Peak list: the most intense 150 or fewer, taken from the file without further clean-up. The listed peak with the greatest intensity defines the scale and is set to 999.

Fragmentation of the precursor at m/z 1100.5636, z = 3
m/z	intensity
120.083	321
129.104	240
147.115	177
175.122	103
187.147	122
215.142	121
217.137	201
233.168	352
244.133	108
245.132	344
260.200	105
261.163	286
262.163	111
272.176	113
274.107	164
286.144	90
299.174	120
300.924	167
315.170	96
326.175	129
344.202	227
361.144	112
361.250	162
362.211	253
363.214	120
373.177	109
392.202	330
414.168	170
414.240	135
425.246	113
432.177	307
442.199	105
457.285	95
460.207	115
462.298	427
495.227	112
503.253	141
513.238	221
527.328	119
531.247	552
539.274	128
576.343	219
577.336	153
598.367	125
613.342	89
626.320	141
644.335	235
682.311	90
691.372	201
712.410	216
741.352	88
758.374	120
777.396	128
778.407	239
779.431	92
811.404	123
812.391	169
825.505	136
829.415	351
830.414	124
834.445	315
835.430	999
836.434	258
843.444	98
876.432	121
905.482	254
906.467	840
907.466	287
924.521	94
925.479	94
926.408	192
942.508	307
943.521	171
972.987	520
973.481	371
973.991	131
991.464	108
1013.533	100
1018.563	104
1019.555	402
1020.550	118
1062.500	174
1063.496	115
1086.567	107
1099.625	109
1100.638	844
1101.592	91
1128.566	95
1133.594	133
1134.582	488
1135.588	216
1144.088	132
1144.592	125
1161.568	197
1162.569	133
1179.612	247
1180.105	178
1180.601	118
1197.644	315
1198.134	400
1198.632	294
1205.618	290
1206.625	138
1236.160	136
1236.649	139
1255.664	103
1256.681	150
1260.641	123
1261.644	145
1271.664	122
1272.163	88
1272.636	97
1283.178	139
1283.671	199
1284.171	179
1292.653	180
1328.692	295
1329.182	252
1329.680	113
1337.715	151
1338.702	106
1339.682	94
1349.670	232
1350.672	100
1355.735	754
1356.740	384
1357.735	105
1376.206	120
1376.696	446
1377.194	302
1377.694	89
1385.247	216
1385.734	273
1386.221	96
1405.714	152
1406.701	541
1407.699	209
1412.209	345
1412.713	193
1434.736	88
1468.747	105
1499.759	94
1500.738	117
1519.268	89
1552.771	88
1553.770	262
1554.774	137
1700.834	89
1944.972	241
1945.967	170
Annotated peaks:
- 147.115: y1
- 260.200: y2
- 361.250: y3
- 462.298: y4
- 576.343: y5
- 691.372: y6
- 778.407: y7
- 835.430: y8
- 906.467: y9
- 1019.555: y10
- 1134.582: y11
- 1205.618: y12
- 1292.653: y13
- 1349.670: y14
- 1406.701: y15
- 1553.770: y16
- 777.396: y16++
- 1700.834: y17
- 1944.972: y19
- 972.987: y19++
- 1086.567: y21++
- 1144.088: y22++
- 1179.612: y23++
- 1236.160: y24++
- 1271.664: y25++
- 1328.692: y26++
- 432.177: b5
- 531.247: b6
- 644.335: b7
- 758.374: b8
- 829.415: b9
- 942.508: b10
- 1013.533: b11
- 1128.566: b12
- 1256.681: b13
- 1355.735: b14
- 1261.644: b26++
- 129.104: y1-H2O
- 1519.268: y30-NH3++
- 414.168: b5-H2O
- 513.238: b6-H2O
- 626.320: b7-H2O
- 741.352: b8-NH3
- 811.404: b9-H2O
- 812.391: b9-NH3
- 925.479: b10-NH3
- 1337.715: b14-H2O
- 503.253: a6
- 187.147: int. TI-CO
- 215.142: int. TI
- 217.137: int. PF-CO
- 244.133: int. DK
- 245.132: int. PF
- 274.107: int. SGE
- 286.144: int. GEV
- 299.174: int. INA
- 315.170: int. ADK
- 344.202: int. VPF
- 361.144: int. SSGE
- 373.177: int. SGEV
- 392.202: int. PFF
- 414.240: int. ADKV
- 539.274: int. PFFF
- 120.083: immonium F
- 830.414: b9 isotope
- 836.434: y8 isotope
- 907.466: y9 isotope
- 973.481: y19++ isotope
- 973.991: y19++ 2nd isotope
- 1020.550: y10 isotope
- 1135.588: y11 isotope
- 1144.592: y22++ isotope
- 1180.105: y23++ isotope
- 1180.601: y23++ 2nd isotope
- 1206.625: y12 isotope
- 1272.163: y25++ isotope
- 1329.182: y26++ isotope
- 1329.680: y26++ 2nd isotope
- 1350.672: y14 isotope
- 1356.740: b14 isotope
- 1357.735: b14 2nd isotope
- 1407.699: y15 isotope
- 1554.774: y16 isotope
- 1945.967: y19 isotope
Possible sequences:
#1 ASSGEVINAIADKVPFFFGGSADLAGSN[+0.9840]NTTIK, probability 0.65
#2 ASSGEVINAIADKVPFFFGGSADLAGSNN[+0.9840]TTIK, probability 0.35
Protein match: Transketolase (tkt, A0A1D2K664); Neutral mass: 3298.669 Da

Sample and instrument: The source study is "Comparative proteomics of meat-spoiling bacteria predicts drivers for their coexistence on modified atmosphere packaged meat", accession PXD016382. Recorded for this sample: material: bacterial cells; medium: meat simulation medium; time: exponential growth phase. The peptides come from proteins digested with trypsin. The instrument in this experiment was Q Exactive HF-X; ions were fragmented by HCD.